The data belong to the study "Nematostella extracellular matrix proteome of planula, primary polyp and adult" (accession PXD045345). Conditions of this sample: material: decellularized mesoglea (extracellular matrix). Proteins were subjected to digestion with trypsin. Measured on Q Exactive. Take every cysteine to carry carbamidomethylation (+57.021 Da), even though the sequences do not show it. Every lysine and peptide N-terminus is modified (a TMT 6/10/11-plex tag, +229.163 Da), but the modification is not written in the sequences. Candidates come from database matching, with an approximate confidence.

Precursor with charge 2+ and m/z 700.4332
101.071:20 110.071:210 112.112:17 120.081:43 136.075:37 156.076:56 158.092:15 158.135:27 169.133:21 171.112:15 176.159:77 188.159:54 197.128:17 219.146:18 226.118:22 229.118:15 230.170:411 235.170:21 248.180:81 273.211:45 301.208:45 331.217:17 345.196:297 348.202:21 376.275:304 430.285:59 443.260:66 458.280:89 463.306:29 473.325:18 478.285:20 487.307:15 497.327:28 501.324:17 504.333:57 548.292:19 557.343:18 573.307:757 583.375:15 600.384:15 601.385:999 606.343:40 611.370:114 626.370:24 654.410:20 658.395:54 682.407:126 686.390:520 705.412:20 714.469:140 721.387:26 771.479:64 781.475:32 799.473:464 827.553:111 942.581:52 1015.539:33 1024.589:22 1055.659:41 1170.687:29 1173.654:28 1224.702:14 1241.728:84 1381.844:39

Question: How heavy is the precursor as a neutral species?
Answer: Subtract 1.00728 from the m/z and multiply the result by 2: 1398.852 Da.

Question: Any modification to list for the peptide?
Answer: No, nothing to report.

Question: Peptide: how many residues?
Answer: 8 residues in total.

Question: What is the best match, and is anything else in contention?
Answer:
- DIDIIPQK (0.99)

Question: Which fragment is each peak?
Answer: [(601.385, "y3"), (573.307, "b3"), (686.390, "b4"), (799.473, "b5"), (230.170, "cleaved tag"), (376.275, "y1"), (345.196, "b1"), (714.469, "y4"), (827.553, "y5"), (458.280, "b2"), (771.479, "a5"), (430.285, "a2"), (504.333, "y2"), (658.395, "a4"), (942.581, "y6"), (1055.659, "y7"), (226.118, "int(PQ)"), (1024.589, "b7"), (101.071, "immonium Q"), (583.375, "y3-H2O"), (487.307, "y2-NH3"), (229.118, "int(ID)")]

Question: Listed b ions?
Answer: b1, b2, b3, b4, b5 and b7.

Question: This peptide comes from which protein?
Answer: Uncharacterized protein (NEMVEDRAFT_v1g207295, A7S5X4), residues 153 to 160.